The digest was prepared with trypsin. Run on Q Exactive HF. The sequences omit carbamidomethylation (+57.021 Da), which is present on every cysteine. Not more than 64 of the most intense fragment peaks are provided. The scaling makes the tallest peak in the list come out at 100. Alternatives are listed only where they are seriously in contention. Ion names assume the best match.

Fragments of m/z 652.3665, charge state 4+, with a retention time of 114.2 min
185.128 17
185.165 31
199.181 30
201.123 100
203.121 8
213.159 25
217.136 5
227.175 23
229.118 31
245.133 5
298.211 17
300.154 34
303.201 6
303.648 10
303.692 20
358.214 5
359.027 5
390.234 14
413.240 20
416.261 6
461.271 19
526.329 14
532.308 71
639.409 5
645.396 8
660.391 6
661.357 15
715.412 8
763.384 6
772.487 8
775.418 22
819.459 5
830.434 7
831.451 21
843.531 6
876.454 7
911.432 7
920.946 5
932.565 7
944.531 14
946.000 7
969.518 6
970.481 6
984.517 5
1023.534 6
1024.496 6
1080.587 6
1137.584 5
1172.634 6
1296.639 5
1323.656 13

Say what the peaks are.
[(303.201, "y3"), (390.234, "y4"), (461.271, "y5"), (532.308, "y6"), (645.396, "y7"), (831.451, "y9"), (944.531, "y10"), (1172.634, "y12"), (984.517, "y19^2"), (229.118, "b2"), (300.154, "b3"), (413.240, "b4"), (526.329, "b5"), (639.409, "b6"), (775.418, "b14^2"), (946.000, "b17^2"), (201.123, "a2"), (185.128, "int. IA"), (199.181, "int. LL-CO"), (227.175, "int. LL"), (298.211, "int. IAL")]

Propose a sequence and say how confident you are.
DIALLLSEKVSHQDILDAIAASGVK - 99%